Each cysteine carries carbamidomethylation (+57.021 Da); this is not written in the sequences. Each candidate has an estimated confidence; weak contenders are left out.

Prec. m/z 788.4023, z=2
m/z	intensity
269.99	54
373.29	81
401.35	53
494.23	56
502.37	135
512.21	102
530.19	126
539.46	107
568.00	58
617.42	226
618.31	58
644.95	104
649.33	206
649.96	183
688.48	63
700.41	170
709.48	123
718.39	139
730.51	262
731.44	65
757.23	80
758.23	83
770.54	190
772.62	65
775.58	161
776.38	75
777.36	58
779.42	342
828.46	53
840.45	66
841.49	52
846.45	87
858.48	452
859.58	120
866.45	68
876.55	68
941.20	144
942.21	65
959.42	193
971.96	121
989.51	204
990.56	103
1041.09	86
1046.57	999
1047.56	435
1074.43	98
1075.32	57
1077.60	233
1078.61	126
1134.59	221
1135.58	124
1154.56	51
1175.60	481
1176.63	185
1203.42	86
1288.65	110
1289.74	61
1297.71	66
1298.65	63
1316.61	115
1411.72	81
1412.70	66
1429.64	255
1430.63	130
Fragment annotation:
y3 +LLK	373.29
y4 +E	502.37
y5 +D	617.42
y6 +L	730.51
y7 +Q	858.48
y8 +M	989.51
y9 +G	1046.57
y10 +E	1175.60
y11 +L	1288.65
y11^2	644.95
y12^2 +E	709.48
b4	401.35
b5 +E	530.19
b7 +GM	718.39
b8 +Q	846.45
b9 +L	959.42
b10 +D	1074.43
b11 +E	1203.42
b12 +L	1316.61
b13 +L	1429.64
y7-H2O	840.45
b3-H2O	269.99
b5-H2O	512.21
b8-H2O	828.46
b13-H2O	1411.72
y12-H2O^2 or b7-H2O	700.41
precursor-H2O^2	779.42
y5+i	618.31
y6+i	731.44
y7+i	859.58
y8+i	990.56
y9+i	1047.56
b10+i	1075.32
y10+i	1176.63
y11+i	1289.74
b13+i	1430.63
Best hit: GTELEGMQLDELLK
Certainty: 0.99
Molecular formula: C67H114N16O25S; Taxon: Ceratopteris richardii; Order taken from the database: G1-T2

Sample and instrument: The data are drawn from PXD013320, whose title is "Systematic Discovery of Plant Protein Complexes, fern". The sample comes from Ceratopteris richardii. The sample: run type: fraction series; material: frond extract; extract: native extract, size exclusion chromatography. Protease for the digest: trypsin. Instrument for these spectra: Orbitrap Fusion. Fragment masses are of low resolution, good to about 0.5 m/z.